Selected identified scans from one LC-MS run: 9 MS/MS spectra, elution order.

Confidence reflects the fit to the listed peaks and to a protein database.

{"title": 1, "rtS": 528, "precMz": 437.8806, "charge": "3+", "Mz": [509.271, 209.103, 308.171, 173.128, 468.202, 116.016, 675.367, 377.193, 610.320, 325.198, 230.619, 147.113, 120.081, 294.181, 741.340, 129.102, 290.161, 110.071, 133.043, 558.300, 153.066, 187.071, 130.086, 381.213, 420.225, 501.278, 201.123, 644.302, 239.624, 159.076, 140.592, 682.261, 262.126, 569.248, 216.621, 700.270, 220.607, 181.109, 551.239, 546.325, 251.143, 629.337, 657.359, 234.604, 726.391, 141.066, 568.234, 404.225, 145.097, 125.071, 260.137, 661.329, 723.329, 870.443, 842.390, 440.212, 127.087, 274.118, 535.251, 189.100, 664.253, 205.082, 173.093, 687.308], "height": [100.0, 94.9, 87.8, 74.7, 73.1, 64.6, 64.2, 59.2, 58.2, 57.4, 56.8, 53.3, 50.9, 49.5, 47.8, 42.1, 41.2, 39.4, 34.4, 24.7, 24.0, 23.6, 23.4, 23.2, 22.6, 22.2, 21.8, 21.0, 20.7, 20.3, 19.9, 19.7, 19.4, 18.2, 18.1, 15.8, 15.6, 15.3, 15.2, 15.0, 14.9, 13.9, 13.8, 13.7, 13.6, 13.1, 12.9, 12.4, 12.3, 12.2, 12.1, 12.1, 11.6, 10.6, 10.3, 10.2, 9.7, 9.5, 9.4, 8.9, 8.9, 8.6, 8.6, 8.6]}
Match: GETGPSGPAGPTGAR [0.90]
Formula: C53H86N18O21
Theoretical neutral mass: 1310.6215 Da
Share of listed intensity explained: 9%
Marked peaks: a2 (159.076), b2 (187.071), y5^2 (251.143), y4 (404.225), y5 (501.278), y6 (558.300), b7-18 (568.234), y7 (629.337), y8 (726.391), y10 (870.443)

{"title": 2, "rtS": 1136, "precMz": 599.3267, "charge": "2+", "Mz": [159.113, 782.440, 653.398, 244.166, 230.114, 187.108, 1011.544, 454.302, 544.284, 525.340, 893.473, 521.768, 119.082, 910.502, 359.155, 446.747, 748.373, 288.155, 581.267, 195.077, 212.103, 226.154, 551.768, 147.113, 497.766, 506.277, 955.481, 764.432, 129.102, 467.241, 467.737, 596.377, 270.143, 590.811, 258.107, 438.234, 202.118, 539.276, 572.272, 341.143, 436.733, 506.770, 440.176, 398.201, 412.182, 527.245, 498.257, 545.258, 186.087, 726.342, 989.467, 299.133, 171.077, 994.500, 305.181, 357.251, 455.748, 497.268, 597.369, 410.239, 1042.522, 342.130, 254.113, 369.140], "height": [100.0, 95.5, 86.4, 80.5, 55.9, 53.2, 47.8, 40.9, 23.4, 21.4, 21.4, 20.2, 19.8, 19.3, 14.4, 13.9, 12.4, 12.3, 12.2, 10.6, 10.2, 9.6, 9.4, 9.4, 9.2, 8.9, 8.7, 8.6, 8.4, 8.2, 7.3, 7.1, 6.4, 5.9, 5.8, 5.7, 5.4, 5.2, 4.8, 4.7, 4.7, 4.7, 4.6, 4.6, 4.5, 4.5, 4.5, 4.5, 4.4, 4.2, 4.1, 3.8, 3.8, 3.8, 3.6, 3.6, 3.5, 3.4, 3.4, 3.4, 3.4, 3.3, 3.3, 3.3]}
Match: SVTQEGAAPLPK [0.99]
Formula: C52H88N14O18
Theoretical neutral mass: 1196.6401 Da
Share of listed intensity explained: 78%
Marked peaks: y1-18 (129.102), y1 (147.113), a2 (159.113), b2 (187.108), TQ-28 internal (202.118), TQ-18 internal (212.103), y2-18 (226.154), TQ internal (230.114), y2 (244.166), QE internal (258.107), b3-18 (270.143), b3 (288.155), TQE-18 internal (341.143), y3 (357.251), TQE internal (359.155), b4-18 (398.201), y9-18^2 (446.747), y4 (454.302), y10-18^2 (497.268), y10-17^2 (497.766), y10^2 (506.277), y5 (525.340), b5-18 (527.245), b5 (545.258), prec-17^2 (590.811), y6 (596.377), y7 (653.398), b8-18 (726.342), y8-18 (764.432), y8 (782.440), y9-17 (893.473), y9 (910.502), y10 (1011.544)

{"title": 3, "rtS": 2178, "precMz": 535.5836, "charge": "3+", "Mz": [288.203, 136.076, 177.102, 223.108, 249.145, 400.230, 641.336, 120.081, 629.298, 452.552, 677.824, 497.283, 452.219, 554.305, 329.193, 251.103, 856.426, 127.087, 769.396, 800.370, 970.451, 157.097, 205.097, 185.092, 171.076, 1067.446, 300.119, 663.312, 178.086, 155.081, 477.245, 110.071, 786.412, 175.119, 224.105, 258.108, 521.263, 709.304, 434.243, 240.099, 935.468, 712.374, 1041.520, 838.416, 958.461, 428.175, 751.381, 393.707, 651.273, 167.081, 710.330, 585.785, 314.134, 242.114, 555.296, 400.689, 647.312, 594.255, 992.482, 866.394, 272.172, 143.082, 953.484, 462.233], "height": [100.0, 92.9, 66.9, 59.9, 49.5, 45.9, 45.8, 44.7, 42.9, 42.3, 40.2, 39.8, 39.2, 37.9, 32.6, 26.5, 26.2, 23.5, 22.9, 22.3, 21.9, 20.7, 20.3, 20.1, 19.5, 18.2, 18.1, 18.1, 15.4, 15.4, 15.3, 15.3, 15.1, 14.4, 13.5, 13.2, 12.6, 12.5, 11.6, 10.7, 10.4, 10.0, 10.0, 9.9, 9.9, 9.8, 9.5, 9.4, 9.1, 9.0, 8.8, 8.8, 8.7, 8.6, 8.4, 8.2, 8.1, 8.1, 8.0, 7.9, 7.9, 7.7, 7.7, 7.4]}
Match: YSPSEAGLHEMDIR [0.99]
Formula: C68H105N19O24S
Theoretical neutral mass: 1603.7301 Da
Share of listed intensity explained: 41%
Marked peaks: immonium H (110.071), immonium Y (136.076), y1 (175.119), a2 (223.108), EAG-18 internal (240.099), b2 (251.103), EAG internal (258.108), y2 (288.203), PSE internal (314.134), y6^2 (400.689), y12^3 (452.219), y12^3 13C (452.552), y9^2 (521.263), y10^2 (585.785), y11^2 (629.298), y5 (663.312), y12^2 (677.824), y6 (800.370), y9 (1041.520)

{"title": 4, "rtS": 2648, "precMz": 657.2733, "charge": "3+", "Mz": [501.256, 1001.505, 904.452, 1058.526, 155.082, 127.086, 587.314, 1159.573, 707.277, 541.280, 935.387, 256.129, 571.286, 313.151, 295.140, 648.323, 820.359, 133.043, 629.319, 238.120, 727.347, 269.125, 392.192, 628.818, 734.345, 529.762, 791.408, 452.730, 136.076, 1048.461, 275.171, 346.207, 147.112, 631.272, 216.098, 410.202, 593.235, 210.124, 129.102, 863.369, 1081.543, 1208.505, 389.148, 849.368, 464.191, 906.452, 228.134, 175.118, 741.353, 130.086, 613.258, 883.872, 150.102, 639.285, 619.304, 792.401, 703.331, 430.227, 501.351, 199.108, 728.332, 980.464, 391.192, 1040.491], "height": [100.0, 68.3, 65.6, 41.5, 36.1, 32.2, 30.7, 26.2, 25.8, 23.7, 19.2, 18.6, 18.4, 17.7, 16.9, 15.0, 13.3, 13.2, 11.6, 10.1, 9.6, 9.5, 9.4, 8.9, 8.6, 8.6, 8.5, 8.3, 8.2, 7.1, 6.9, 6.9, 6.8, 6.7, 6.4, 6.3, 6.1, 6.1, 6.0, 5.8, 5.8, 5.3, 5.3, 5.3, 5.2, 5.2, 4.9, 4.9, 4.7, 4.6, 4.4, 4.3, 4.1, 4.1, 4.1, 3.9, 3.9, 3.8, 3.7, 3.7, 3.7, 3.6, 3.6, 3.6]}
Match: TNADQTMC(cam)LDINEC(cam)ER [0.90]
Formula: C75H124N24O32S3
Theoretical neutral mass: 1968.7976 Da
Share of listed intensity explained: 15%
Marked peaks: immonium C(cam) (133.043), y1 (175.118), b2 (216.098), b3-18 (269.125), y3 (464.191), y4 (593.235), b6-18 (613.258), b6 (631.272), y5 (707.277), y6 (820.359), y7 (935.387), y8 (1048.461), y9 (1208.505)

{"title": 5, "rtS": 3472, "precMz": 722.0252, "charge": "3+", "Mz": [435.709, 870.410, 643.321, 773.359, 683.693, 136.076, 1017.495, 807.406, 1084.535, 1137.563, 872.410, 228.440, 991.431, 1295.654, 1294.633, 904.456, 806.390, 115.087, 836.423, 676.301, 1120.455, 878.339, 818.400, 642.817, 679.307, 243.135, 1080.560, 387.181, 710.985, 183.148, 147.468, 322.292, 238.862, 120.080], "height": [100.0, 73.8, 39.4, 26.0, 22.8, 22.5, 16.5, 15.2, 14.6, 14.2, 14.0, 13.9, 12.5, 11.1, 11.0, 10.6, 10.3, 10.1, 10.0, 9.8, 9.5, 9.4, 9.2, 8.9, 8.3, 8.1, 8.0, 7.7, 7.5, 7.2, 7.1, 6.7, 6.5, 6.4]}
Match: GKTPVDSNDLGPLPPGWEER [0.90]
Formula: C95H146N26O32
Theoretical neutral mass: 2163.0596 Da
Share of listed intensity explained: 45%
Marked peaks: y6^2 (387.181), y7^2 (435.709), y5 (676.301), y6 (773.359), y7 (870.410), y9 (1080.560), b11 (1084.535), y10 (1137.563)

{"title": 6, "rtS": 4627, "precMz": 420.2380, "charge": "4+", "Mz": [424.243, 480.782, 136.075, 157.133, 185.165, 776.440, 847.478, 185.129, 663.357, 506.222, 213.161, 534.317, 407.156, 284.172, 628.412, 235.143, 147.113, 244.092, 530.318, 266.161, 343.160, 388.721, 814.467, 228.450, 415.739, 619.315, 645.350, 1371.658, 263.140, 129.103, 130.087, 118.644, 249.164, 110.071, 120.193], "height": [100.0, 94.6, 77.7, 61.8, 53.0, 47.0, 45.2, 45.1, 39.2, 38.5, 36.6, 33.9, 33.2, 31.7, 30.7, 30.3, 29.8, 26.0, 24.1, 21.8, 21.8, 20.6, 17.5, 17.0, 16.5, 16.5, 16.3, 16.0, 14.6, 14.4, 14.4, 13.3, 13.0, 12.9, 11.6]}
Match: VYGGEIVLALEHLHK [0.99]
Formula: C78H124N20O21
Theoretical neutral mass: 1676.9250 Da
Share of listed intensity explained: 86%
Marked peaks: immonium H (110.071), y1-18 (129.103), y1-17 (130.087), immonium Y (136.075), y1 (147.113), LA-28 internal (157.133), LA internal (185.129), IV-28 internal (185.165), IV internal (213.161), a2 (235.143), GGE internal (244.092), b2 (263.140), y2-18 (266.161), y2 (284.172), y6^2 (388.721), YGGE internal (407.156), prec-18^4 (415.739), y7^2 (424.243), y8^2 (480.782), b5 (506.222), y9^2 (530.318), y4 (534.317), y5-18 (645.350), y5 (663.357), y6 (776.440), y7 (847.478)

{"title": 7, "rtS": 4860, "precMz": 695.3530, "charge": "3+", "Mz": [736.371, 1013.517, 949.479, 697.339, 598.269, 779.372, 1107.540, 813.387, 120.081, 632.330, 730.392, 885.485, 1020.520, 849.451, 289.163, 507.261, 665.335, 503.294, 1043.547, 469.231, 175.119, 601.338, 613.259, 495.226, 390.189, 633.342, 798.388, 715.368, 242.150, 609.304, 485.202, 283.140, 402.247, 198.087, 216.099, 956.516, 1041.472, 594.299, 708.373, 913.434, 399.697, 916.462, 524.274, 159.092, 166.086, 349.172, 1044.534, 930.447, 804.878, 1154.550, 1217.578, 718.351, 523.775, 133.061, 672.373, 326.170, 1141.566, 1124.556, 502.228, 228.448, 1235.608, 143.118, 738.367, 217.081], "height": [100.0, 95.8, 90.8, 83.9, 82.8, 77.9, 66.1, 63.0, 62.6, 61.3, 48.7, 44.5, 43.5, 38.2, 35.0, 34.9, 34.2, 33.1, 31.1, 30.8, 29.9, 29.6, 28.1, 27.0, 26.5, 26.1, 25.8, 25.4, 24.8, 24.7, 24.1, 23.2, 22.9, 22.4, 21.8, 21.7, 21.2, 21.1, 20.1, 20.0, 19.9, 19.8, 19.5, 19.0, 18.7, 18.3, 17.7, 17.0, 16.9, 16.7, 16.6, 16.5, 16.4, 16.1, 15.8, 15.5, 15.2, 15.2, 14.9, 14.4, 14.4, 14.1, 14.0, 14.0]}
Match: FSM(ox)LVAAIQSAGLM(ox)ETLNR [0.99]
Formula: C89H150N24O29S2
Theoretical neutral mass: 2083.0442 Da
Share of listed intensity explained: 48%
Marked peaks: immonium F (120.081), y1 (175.119), QS-18 internal (198.087), QS internal (216.099), IQ internal (242.150), y2 (289.163), y6^2 (390.189), y3 (402.247), b4 (495.226), y4 (503.294), b5 (594.299), b6-64 (601.338), y11-18^2 (609.304), b6 (665.335), b7-64 (672.373), a7 (708.373), b7 (736.371), y6 (779.372), b8 (849.451), y8-64 (885.485), y8 (949.479), y9-64 (956.516), y9 (1020.520), y10-64 (1043.547), y10 (1107.540), y11 (1235.608)

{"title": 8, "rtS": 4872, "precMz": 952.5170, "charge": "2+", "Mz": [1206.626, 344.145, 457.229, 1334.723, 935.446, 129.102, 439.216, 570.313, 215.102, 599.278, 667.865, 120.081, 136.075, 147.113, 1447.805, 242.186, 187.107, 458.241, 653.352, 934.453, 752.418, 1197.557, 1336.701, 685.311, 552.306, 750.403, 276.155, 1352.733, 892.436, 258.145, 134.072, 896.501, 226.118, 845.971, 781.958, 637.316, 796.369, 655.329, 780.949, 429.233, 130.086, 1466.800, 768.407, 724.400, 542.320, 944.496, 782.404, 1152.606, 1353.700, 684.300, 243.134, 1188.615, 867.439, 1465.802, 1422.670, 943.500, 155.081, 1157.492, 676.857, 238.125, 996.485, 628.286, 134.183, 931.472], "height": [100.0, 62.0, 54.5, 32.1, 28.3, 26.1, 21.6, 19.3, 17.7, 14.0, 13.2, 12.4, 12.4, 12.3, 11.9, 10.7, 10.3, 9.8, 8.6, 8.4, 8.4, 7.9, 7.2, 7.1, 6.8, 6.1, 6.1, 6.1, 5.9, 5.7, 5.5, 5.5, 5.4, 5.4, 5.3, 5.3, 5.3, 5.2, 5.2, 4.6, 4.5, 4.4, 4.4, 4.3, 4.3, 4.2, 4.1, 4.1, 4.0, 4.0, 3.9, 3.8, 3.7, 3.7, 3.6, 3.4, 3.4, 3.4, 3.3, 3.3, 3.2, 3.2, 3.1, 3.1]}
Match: DVELLKPIEDVTIYEK [0.99]
Formula: C87H142N18O29
Theoretical neutral mass: 1903.0190 Da
Share of listed intensity explained: 73%
Marked peaks: y1-18 (129.102), y1-17 (130.086), immonium Y (136.075), y1 (147.113), a2 (187.107), b2 (215.102), LK internal (242.186), EL internal (243.134), y2-18 (258.145), y2 (276.155), b3 (344.145), a4 (429.233), y3 (439.216), b4 (457.229), a5 (542.320), y4 (552.306), b5 (570.313), y5 (653.352), PIEDVT internal (655.329), y11^2 (667.865), b12^2 (676.857), y12^2 (724.400), y6 (752.418), y13^2 (780.949), y7 (867.439), prec-18^2 (943.500), y8 (996.485), b10 (1152.606), y10-18 (1188.615), y10 (1206.626), y11 (1334.723), b12 (1352.733), y12 (1447.805), b13 (1465.802), b13 13C (1466.800)

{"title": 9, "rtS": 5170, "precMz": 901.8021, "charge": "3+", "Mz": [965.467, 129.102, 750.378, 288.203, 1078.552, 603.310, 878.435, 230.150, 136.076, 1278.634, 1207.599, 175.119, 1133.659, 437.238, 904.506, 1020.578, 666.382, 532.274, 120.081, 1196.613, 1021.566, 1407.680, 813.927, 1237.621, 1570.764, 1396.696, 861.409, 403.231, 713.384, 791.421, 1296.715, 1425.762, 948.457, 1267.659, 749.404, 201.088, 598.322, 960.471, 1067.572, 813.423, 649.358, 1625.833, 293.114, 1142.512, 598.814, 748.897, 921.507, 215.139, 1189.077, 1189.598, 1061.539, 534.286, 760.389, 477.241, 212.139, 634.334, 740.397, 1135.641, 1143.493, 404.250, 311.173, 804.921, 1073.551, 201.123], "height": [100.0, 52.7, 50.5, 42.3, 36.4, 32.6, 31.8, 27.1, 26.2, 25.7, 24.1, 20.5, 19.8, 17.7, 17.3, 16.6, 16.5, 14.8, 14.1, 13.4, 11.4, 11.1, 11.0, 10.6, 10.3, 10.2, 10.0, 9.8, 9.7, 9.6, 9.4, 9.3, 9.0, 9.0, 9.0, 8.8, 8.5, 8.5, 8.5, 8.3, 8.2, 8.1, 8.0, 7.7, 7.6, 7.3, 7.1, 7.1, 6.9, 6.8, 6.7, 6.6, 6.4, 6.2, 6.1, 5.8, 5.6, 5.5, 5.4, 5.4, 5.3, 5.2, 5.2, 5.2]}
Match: TKPPLEPGTVLYEAELSQFAEDIR [0.98]
Formula: C122H191N29O40
Theoretical neutral mass: 2702.3803 Da
Share of listed intensity explained: 75%
Marked peaks: immonium F (120.081), immonium Y (136.076), y1 (175.119), EA internal (201.088), TV internal (201.123), b2-18 (212.139), b2 (230.150), y2 (288.203), YE internal (293.114), y3 (403.231), PPLE internal (437.238), y4 (532.274), y5 (603.310), b6-17 (649.358), b6 (666.382), b13^2 (713.384), b14-17^2 (740.397), b14^2 (748.897), b14^2 13C (749.404), y6 (750.378), b15-17^2 (804.921), b15^2 (813.423), b15^2 13C (813.927), y7-17 (861.409), y7 (878.435), b9 (921.507), y8-17 (948.457), y8 (965.467), b10 (1020.578), y9-17 (1061.539), y9 (1078.552), b11 (1133.659), y10-18 (1189.598), y10 (1207.599), y22^2 (1237.621), y11 (1278.634), b12 (1296.715), y12 (1407.680), b13 (1425.762), b15 (1625.833)

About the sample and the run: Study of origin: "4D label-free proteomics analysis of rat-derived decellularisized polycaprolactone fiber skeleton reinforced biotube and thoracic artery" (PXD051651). The sample was taken from Rattus norvegicus. Decellularized scaffolds trypsin-digested; peptides separated on EASY-nLC 1000 nano-UHPLC, NSI ionization, analysed label-free (4D) on Orbitrap Exploris 480. Sample conditions: material: decellularized polycaprolactone fiber reinforced biotube. The proteins underwent trypsin digestion. Fragmented by HCD.